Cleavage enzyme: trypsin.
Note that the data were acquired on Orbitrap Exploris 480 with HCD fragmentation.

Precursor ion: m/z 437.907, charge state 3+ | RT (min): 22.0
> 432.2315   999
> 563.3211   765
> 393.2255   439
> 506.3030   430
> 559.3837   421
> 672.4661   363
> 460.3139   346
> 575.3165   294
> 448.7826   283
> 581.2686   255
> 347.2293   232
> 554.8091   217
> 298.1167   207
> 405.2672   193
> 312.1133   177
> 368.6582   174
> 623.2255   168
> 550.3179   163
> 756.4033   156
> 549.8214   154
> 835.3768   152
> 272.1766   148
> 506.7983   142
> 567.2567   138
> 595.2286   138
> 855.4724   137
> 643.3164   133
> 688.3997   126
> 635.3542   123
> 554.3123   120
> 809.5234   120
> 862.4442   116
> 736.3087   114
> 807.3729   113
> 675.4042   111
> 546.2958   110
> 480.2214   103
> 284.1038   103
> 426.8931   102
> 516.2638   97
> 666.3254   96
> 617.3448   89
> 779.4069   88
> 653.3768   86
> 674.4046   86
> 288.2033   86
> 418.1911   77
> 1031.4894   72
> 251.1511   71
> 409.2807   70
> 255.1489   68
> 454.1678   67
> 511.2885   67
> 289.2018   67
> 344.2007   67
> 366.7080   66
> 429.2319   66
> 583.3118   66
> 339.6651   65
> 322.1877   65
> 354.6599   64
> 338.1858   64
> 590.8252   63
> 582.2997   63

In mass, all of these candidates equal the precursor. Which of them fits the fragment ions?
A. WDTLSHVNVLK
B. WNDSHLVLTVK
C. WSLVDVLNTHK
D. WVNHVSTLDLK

Answer: B
Totals of matched b and y ions: 2 for A, 9 for B, 2 for C and 2 for D.

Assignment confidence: 0.99
Peak assignments:
y3 347.2293
y4 460.3139
y5 559.3837
y6 672.4661
y7 809.5234
y7++ 405.2672
y8++ 448.7826
y10++ 563.3211
b10++ 583.3118
y10-H2O++ 554.3123
y10-NH3++ 554.8091
b2-NH3 284.1038
b5-NH3 623.2255
b5-NH3++ 312.1133
b6-NH3 736.3087
b6-NH3++ 368.6582
b7-NH3 835.3768
b7-NH3++ 418.1911
p-NH3+++ 432.2315
internal-HL 251.1511
internal-SHL 338.1858
internal-NDSH 454.1678